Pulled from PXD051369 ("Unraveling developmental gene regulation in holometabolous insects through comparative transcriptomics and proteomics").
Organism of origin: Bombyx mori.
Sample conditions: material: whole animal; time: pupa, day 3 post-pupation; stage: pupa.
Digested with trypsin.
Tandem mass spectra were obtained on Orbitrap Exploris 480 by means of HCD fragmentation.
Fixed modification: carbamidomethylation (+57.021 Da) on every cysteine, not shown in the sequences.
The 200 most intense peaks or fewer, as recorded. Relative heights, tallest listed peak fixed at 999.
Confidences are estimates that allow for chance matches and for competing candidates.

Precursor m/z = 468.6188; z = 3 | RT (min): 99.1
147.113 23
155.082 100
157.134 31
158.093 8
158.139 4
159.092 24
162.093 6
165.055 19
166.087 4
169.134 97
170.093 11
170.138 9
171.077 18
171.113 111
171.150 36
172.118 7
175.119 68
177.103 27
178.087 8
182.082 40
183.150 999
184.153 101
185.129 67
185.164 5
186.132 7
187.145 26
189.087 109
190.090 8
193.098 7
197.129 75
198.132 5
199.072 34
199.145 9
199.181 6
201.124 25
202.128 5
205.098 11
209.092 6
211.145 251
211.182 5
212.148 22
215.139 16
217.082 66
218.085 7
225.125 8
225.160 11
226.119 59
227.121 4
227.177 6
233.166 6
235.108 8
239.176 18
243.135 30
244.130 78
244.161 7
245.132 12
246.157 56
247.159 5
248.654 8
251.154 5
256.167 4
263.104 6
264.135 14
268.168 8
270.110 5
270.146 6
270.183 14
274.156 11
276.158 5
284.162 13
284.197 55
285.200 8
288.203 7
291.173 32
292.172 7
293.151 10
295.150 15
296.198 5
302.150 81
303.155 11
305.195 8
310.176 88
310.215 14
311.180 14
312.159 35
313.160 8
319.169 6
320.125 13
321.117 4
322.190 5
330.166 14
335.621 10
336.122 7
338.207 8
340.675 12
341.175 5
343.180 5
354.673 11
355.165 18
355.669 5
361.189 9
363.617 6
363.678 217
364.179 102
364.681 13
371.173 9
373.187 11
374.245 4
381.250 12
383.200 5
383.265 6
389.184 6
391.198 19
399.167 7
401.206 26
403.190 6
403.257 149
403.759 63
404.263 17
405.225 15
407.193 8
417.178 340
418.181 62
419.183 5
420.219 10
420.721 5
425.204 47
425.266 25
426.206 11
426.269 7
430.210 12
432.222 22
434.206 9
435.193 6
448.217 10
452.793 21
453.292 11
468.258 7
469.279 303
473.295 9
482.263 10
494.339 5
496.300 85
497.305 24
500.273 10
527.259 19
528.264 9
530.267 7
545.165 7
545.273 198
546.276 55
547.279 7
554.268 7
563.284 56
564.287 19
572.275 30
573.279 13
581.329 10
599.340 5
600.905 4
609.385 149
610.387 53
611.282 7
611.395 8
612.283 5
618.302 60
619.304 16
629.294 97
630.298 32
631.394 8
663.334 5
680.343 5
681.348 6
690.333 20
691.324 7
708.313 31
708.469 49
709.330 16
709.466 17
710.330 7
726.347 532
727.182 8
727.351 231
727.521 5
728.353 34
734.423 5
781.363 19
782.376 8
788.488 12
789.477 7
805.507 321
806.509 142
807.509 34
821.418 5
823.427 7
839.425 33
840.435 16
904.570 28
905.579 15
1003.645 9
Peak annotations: 175.119 = y1 +R, 425.266 = y3 +LH, 496.300 = y4 +A, 248.654 = y4 2+, 609.385 = y5 +L, 305.195 = y5 2+, 805.507 = y7 +PV, 403.257 = y7 2+, 904.570 = y8 +V, 452.793 = y8 2+, 1003.645 = y9 +V, 217.082 = b2 +DT, 330.166 = b3 +I, 401.206 = b4 +A, 500.273 = b5 +V, 599.340 = b6 +V, 158.093 = y1-NH3, 295.150 = y2-NH3, 788.488 = y7-NH3, 199.072 = b2-H2O, 312.159 = b3-H2O, 482.263 = b5-H2O, 581.329 = b6-H2O, 189.087 = a2, 270.183 = internal AVV, 284.197 = internal IAV, 296.198 = internal VVP, 310.215 = internal PVL, 322.190 = internal ALH, 381.250 = internal PVLA, 383.265 = internal IAVV, 494.339 = internal PVLAL, 631.394 = internal PVLALH, 190.090 = a2 isotope, 218.085 = b2 isotope, 285.200 = internal IAV isotope, 313.160 = b3-H2O isotope, 403.759 = y7 2+ isotope, 404.263 = y7 2+ 2nd isotope, 426.269 = y3 isotope, 453.292 = y8 2+ isotope, 497.305 = y4 isotope, 610.387 = y5 isotope, 611.395 = y5 2nd isotope, 806.509 = y7 isotope, 807.509 = y7 2nd isotope, 905.579 = y8 isotope
Rank 1: DTIAVVPVLALHR
Probability: 99%
Competing matches: -
PTMs: none | Backbone bonds with an ion: 9 of 12 | From protein: unspecific monooxygenase (CYP337A1, A3RIC1) | Residues: 384-396 | Taxon: Bombyx mori | Residues whose order the peaks leave open: D1-T2, P7-V8, L11-H12